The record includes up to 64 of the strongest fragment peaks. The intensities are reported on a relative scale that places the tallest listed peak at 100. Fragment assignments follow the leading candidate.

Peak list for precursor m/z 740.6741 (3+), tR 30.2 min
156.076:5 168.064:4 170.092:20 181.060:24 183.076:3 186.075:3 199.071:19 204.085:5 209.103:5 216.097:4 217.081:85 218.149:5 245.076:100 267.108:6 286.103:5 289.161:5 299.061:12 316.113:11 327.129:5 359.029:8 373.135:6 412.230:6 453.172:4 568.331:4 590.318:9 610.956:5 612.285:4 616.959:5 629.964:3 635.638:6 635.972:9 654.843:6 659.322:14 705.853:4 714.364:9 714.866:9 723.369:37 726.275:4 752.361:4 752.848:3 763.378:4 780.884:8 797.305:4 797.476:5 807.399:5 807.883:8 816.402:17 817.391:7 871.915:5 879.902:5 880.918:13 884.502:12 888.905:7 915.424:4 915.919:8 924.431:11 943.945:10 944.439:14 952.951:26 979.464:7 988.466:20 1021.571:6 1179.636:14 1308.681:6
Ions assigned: y2 at 218.149; y4 at 412.230; y5 at 568.331; y7 at 797.476; y8 at 884.502; y9 at 1021.571; y11 at 1179.636; y11 2+ at 590.318; y12 at 1308.681; y12 2+ at 654.843; y13 2+ at 723.369; y14 2+ at 780.884; y15 2+ at 816.402; y16 2+ at 880.918; y17 2+ at 924.431; y18 2+ at 952.951; y18 3+ at 635.638; y19 2+ at 988.466; y19 3+ at 659.322; b2 at 245.076; b3 at 316.113; b4 at 373.135; y13-H2O 2+ at 714.364; y13-NH3 2+ at 714.866; y15-H2O 2+ at 807.399; y15-NH3 2+ at 807.883; y16-H2O 2+ at 871.915; y17-H2O 2+ at 915.424; y17-NH3 2+ at 915.919; y18-H2O 2+ at 943.945; y18-NH3 2+ at 944.439; y19-H2O 2+ at 979.464; a2 at 217.081; int HA at 209.103; int AGS at 216.097; int HE at 267.108; int EADH at 453.172; y18 3+ isotope at 635.972
Proposed sequence: DEAGSEADHEGTHSTKRGHAK
Est. probability: 99%
Modifications: none | Molecular formula: C88H138N32O36 | Monoisotopic mass: 2218.9951 Da | Mass error: +2.4 ppm | Matched intensity: 75% | Backbone bonds with an ion: 15 of 20 | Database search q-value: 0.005 | From protein: Fibrinogen alpha chain (FGA, P02671) | Location: 605-625 | Organism: Homo sapiens | Observed mass: 2219.000 Da | Residues the ladder does not order: D1-E2, G11-T12, T15-K16, G18-H19, A20-K21

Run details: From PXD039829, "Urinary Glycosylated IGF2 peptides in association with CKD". Sample from Homo sapiens. Recorded for this sample: material: urine; method: CE-MS/MS, Orbitrap Velos, positive mode, HCD. There was no protease digestion in this experiment.